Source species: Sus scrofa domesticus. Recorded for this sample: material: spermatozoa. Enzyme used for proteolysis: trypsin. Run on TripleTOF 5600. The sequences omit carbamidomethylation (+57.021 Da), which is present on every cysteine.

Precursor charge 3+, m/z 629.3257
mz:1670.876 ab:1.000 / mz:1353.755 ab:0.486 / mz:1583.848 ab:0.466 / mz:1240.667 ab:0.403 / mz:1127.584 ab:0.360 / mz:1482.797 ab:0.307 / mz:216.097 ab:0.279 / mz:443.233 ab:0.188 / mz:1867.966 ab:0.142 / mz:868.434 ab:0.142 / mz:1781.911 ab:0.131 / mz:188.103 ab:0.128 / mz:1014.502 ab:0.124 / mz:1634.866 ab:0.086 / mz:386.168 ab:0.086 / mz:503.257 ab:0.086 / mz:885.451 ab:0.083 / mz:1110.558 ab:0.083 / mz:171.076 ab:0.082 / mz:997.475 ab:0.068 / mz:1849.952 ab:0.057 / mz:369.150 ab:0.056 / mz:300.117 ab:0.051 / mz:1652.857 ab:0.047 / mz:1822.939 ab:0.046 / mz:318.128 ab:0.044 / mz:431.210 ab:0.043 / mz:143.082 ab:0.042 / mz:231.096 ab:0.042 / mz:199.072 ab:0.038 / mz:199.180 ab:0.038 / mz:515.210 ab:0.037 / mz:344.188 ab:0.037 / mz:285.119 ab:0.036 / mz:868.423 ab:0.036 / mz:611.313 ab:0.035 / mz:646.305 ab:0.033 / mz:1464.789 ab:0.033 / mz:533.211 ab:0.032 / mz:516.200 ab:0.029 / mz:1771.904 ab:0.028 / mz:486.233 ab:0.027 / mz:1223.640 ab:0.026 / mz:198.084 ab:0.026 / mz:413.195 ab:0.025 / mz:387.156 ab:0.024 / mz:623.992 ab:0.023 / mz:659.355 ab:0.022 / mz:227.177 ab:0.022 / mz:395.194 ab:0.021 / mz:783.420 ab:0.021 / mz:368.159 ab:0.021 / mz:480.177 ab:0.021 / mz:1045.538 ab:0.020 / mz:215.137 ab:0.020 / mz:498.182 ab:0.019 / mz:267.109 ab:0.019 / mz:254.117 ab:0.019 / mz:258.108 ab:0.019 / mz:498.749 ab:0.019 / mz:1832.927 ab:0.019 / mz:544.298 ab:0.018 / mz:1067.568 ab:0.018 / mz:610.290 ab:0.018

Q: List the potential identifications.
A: {"NTSTELIIEPERPSSGR": "very high"}

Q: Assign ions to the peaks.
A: y5 (503.257), y6 (659.355), y8 (885.451), y8++ (443.233), y9 (1014.502), y10 (1127.584), y11 (1240.667), y12 (1353.755), y13 (1482.797), y14 (1583.848), y15 (1670.876), y16 (1771.904), b2 (216.097), b5 (533.211), b6 (646.305), y5-NH3 (486.233), y8-NH3 (868.423), y9-NH3 (997.475), y9-H2O++ (498.749), y10-NH3 (1110.558), y11-NH3 (1223.640), y13-H2O (1464.789), y14-H2O++ (783.420), y15-H2O (1652.857), b2-H2O (198.084), b2-NH3 (199.072), b3-H2O (285.119), b4-H2O (386.168), b4-NH3 (387.156), b5-H2O (515.210), b5-NH3 (516.200), a2 (188.103), internal LI-CO (199.180), internal LI (227.177), internal STE-H2O (300.117), internal STE (318.128)

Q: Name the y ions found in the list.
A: y5, y6, y8, y9, y10, y11, y12, y13, y14, y15 and y16.

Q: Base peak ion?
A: m/z 1670.876 is labelled y15, which refers to the last 15 residues (STELIIEPERPSSGR), charge 1+.

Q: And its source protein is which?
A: Leucine-rich repeat-containing protein 37A2 (LOC100626147, A0A287B9V6), residues 763 to 779; it is shared, with other genes numbering 13.

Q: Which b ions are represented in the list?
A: b2, b5 and b6.